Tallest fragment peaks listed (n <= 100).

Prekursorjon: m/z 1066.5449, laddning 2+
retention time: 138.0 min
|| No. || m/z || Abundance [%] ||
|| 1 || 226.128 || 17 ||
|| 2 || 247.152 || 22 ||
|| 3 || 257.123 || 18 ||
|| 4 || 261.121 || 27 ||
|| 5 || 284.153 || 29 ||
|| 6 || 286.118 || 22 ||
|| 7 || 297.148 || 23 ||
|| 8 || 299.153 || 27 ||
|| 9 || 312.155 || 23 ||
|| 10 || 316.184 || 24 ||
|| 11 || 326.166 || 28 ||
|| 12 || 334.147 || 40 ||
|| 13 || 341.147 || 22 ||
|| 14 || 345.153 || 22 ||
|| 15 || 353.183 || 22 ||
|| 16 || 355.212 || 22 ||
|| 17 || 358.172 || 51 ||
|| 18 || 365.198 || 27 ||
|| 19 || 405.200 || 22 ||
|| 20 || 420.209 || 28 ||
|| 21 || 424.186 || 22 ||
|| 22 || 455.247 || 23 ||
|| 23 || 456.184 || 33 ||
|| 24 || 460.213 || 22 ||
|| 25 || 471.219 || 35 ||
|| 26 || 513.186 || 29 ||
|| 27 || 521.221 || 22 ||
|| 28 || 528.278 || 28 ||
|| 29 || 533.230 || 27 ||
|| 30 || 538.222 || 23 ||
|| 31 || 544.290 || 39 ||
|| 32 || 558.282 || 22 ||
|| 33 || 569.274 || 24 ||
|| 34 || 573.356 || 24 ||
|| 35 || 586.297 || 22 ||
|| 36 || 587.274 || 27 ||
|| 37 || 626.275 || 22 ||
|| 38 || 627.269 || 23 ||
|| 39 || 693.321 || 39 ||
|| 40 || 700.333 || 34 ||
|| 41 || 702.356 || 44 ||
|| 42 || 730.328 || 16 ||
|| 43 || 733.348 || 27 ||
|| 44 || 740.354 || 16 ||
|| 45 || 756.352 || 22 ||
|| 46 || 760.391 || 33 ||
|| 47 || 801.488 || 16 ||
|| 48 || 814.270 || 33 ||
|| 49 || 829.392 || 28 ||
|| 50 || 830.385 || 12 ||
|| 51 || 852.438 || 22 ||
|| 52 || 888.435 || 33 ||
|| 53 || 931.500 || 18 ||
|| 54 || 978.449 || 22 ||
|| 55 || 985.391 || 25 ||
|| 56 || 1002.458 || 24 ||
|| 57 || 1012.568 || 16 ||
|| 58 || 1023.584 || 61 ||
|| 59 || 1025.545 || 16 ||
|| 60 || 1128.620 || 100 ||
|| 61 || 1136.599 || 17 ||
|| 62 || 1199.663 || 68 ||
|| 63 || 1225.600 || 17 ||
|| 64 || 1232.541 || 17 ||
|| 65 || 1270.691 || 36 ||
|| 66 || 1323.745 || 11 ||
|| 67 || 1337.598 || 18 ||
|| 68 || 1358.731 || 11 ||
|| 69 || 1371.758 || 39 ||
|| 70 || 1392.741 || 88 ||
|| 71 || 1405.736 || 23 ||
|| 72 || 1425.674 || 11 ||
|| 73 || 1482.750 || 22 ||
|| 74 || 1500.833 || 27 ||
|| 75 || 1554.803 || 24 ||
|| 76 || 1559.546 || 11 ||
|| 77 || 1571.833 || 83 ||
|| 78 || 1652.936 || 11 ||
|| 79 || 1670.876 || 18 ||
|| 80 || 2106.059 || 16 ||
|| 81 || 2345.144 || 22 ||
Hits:
  FADQVAETAAPTEVELTALR [90%]
Formula: C93H150N24O33; Precursor error: -2.1 ppm; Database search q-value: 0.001; Neutral mass: 2131.075 Da
Peaks accounted for: 801.488 [y7], 1128.620 [y10], 1199.663 [y11], 1270.691 [y12], 1371.758 [y13], 1571.833 [y15], 1670.876 [y16], 1554.803 [y15-NH3]

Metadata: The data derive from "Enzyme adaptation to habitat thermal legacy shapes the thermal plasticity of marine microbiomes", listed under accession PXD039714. Native proteomes of marine sediment microbial communities from sites along a latitudinal temperature gradient were analysed by shotgun proteomics. The study asks whether enzyme thermal adaptation to habitat temperature (mean annual temperature and variability) explains microbiome thermal plasticity. Sample conditions: organism: marine sediment microbial community; material: marine sediment proteome. Protease used: trypsin. Data acquired on TripleTOF 5600.